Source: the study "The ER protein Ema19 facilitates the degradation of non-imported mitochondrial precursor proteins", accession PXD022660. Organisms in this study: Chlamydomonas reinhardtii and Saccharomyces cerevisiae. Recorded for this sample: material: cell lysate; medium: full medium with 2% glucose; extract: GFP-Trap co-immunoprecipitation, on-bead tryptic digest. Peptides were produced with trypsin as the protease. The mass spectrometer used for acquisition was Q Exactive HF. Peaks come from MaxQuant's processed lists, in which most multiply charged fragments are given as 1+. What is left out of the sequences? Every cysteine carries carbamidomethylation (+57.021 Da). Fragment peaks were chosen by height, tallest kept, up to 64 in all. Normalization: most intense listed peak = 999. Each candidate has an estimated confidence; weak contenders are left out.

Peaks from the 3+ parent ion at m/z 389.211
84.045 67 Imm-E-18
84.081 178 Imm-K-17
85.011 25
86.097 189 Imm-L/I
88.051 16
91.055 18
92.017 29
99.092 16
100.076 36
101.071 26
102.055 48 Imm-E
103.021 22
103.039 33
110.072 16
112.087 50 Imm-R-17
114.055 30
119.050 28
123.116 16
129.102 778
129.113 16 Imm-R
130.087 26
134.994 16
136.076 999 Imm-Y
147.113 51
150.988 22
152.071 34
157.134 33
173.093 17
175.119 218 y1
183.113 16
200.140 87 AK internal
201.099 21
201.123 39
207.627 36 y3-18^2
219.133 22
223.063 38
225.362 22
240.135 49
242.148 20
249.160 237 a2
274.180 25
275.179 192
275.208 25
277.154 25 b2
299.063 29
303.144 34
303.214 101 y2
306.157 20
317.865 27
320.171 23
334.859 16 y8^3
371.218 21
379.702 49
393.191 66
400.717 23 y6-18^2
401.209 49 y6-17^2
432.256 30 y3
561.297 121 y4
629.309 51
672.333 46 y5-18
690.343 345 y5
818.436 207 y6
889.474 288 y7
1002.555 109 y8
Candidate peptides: {"YLAKEEEKR": "99%"}
Chemical formula: C51H84N14O17
Calculated mass: 1164.6139 Da
Explained intensity: 63%
Taxon: Saccharomyces cerevisiae
Neutral mass: 1164.611 Da